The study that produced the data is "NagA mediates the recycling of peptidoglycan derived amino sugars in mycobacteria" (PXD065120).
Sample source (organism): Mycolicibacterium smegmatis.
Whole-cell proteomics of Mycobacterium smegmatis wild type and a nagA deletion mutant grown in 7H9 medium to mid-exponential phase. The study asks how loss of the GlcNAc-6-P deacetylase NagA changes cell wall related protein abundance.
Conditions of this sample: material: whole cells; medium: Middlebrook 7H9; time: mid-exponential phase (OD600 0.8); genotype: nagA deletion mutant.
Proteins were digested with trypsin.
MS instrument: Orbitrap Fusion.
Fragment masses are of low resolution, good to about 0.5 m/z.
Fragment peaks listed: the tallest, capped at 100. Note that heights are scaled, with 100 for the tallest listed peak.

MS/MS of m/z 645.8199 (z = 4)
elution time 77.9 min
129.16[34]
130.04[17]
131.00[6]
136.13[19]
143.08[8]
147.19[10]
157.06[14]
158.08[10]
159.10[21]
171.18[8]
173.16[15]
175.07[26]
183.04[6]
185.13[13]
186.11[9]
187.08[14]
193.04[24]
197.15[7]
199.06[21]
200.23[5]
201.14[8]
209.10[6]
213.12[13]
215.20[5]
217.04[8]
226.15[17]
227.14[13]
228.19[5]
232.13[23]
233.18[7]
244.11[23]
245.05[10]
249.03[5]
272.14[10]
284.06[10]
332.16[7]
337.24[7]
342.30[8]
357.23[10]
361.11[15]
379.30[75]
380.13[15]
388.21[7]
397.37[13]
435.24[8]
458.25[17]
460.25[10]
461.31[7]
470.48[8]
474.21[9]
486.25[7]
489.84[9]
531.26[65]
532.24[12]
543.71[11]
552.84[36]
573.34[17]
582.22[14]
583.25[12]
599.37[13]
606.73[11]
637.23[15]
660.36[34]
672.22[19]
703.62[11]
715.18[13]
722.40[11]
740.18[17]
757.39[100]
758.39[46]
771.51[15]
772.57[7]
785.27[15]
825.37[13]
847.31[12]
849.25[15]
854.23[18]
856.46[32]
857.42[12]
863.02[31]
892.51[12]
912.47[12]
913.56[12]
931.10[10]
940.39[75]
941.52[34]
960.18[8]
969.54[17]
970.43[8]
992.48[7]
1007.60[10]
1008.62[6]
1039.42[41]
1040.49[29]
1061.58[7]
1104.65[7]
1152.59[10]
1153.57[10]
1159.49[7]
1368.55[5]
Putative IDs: {"DRYFQDDVLSEDKLVPEGIEGR": "firm, 99%"}
Elemental formula: C112H174N30O40
Theoretical neutral mass: 2579.2504 Da
Bond coverage: 17 of 21
From protein: Inosine-5'-monophosphate dehydrogenase (guaB, I7G4D6)
Species: Mycolicibacterium smegmatis
Measured neutral mass: 2579.250 Da
Peaks accounted for: 136.13 immonium Y, 175.07 y1, 215.20 y2-NH3, 232.13 y2, 244.11 a2, 272.14 b2, 361.11 y3, 379.30 y7 2+, 435.24 b3, 474.21 y4, 531.26 y5, 532.24 y5 isotope, 582.22 b4, 606.73 y11 2+, 660.36 y6, 715.18 y13 2+, 757.39 y7, 758.39 y7 isotope, 771.51 y14 2+, 825.37 b6, 856.46 y8, 857.42 y8 isotope, 863.02 b14 2+, 912.47 b15 2+, 940.39 b7, 941.52 b7 isotope, 969.54 y9, 970.43 y9 isotope, 1039.42 b8, 1040.49 b8 isotope, 1152.59 b9, 1368.55 b11